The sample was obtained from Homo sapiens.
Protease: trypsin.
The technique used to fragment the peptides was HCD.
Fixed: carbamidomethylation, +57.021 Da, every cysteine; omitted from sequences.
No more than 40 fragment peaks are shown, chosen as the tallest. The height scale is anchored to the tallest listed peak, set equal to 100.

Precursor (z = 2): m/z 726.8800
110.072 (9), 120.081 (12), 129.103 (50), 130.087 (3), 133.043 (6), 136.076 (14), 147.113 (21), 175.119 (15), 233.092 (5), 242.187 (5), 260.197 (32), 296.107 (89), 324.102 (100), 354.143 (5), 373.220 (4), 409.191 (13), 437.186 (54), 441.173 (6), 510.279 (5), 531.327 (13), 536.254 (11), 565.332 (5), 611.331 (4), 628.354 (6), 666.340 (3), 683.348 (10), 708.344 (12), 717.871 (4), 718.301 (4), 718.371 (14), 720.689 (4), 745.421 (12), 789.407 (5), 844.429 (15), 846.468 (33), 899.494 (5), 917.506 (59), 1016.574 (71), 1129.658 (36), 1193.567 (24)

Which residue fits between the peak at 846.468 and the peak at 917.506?
Between the peaks lies a gap of 71.038, matching alanine (A), for which the residue mass is 71.037.

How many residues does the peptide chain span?
Peptide length = 12 residues.

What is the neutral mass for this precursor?
1451.745 Da, from (m/z − 1.00728) × 2.

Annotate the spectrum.
147.113: y1+ | 260.197: y2+ | 531.327: y4+ | 745.421: y6+ | 846.468: y7+ | 917.506: y8+ | 1016.574: y9+ | 1129.658: y10+ | 565.332: y10++ | 324.102: b2+ | 437.186: b3+ | 536.254: b4+ | 708.344: b6+ | 1193.567: b10+ | 129.103: y1-H2O+ | 130.087: y1-NH3+ | 242.187: y2-H2O+ | 899.494: y8-H2O+ | 133.043: a1+ | 296.107: a2+ | 409.191: a3+ | 717.871: parent-H2O++ | 718.371: parent-NH3++ | 136.076: immonium Y

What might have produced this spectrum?
CYIVATVDRDLK 99%

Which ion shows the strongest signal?
m/z 324.102 represents b2+, namely the first 2 residues (CY), charge 1+.